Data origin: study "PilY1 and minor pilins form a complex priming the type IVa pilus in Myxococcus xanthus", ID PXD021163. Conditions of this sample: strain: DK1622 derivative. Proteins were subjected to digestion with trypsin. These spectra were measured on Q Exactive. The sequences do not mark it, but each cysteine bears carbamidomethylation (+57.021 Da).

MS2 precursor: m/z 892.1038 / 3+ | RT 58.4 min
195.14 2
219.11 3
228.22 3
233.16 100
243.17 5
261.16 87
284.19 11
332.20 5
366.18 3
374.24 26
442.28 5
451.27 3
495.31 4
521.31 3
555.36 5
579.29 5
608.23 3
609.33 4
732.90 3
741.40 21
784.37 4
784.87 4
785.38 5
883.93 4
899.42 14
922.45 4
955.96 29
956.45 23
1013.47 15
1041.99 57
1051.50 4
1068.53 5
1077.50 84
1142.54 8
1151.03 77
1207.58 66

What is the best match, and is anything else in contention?
FILFAGDLTESGTRDELTEFQER
Match confidence: very strong, 99%

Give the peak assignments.
| m/z | ion |
|---|---|
| 219.11 | internal FA |
| 233.16 | a2 |
| 261.16 | b2 |
| 332.20 | internal LFA |
| 374.24 | b3 |
| 521.31 | b4 |
| 579.29 | y4 |
| 784.37 | y13++ |
| 784.87 | y13++ 13C |
| 899.42 | y15++ |
| 922.45 | y7 |
| 955.96 | y16++ |
| 1013.47 | y17++ |
| 1041.99 | y18++ |
| 1051.50 | y8 |
| 1077.50 | y19++ |
| 1151.03 | y20++ |
| 1207.58 | y21++ |

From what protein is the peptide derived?
Metallophosphoesterase (MXAN_0267, Q1DFM5), residues 173 to 195.